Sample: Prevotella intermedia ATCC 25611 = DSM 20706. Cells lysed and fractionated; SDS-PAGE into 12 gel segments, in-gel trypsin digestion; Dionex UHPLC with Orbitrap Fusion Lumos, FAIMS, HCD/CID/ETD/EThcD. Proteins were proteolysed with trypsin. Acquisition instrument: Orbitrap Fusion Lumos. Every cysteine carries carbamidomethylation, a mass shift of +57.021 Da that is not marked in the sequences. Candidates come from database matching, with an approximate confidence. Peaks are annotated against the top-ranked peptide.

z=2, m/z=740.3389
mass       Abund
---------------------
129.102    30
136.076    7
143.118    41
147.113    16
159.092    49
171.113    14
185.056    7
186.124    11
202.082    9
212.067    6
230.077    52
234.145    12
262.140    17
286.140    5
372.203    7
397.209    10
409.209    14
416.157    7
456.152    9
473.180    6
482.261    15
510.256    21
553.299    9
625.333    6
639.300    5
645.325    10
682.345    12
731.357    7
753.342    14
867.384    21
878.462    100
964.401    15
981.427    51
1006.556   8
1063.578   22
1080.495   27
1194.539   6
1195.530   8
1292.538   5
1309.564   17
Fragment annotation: 147.113 [y(1) +K]; 262.140 [y(2) +D]; 409.209 [y(3) +F]; 510.256 [y(4) +T]; 639.300 [y(5) +E]; 753.342 [y(6) +N]; 1195.530 [y(10)]; 1309.564 [y(11) +N]; 171.113 [b(2) +GL]; 129.102 [y(1)-H2O]; 964.401 [y(8)-H2O]; 1292.538 [y(11)-NH3]; 143.118 [a(2)]
Peptide candidates:
  GLNNVNDNETFDK, 98%
Mods: none; Molecular formula: C61H94N18O25; Matched intensity: 31%; Bond coverage: 8 of 12; Measured neutral mass: 1478.663 Da; Order taken from the database: G1-L2, N4-D7